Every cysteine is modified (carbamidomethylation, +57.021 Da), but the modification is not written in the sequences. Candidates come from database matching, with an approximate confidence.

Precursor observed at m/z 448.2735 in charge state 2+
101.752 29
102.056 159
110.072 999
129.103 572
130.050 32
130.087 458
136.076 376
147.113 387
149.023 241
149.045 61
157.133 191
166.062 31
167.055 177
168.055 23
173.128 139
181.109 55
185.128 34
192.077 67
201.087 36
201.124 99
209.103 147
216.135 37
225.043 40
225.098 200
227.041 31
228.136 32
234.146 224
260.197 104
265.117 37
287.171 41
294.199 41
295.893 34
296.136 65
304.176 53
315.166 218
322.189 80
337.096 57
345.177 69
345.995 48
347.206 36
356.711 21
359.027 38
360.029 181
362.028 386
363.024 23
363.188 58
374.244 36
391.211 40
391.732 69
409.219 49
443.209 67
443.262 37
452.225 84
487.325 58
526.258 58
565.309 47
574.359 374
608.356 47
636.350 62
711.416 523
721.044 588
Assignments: immonium H = 110.072, y1-H2O = 129.103, y1-NH3 = 130.087, y1 = 147.113, a2 = 157.133, SL-CO internal = 173.128, AH-CO internal = 181.109, b2 = 185.128, SL internal = 201.124, AH internal = 209.103, HS internal = 225.098, LN internal = 228.136, y2 = 260.197, AHS internal = 296.136, b3-H2O = 304.176, SLN internal = 315.166, b3 = 322.189, y6-H2O++ = 347.206, y3 = 374.244, b4-H2O = 391.211, y7++ = 391.732, b4 = 409.219, HSLN internal = 452.225, y4 = 487.325, y5 = 574.359, a6 = 608.356, b6 = 636.350, y6 = 711.416
Ranked matches:
  IAHSLNIK - 0.99
Mods: none; Theoretical neutral mass: 894.5287 Da; Precursor mass error: +4.2 ppm; Matched intensity: 61%; Bonds covered: 7 of 7; Protein: Outer membrane protein beta-barrel domain-containing protein (HMPREF9195_01351, A0AA87NQJ1); Position in protein: 216-223; Observed mass: 894.532 Da; Residues whose order the peaks leave open: none

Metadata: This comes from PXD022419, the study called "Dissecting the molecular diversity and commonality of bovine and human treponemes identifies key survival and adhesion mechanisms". Cleaved with trypsin. Tandem mass spectra were obtained on Q Exactive.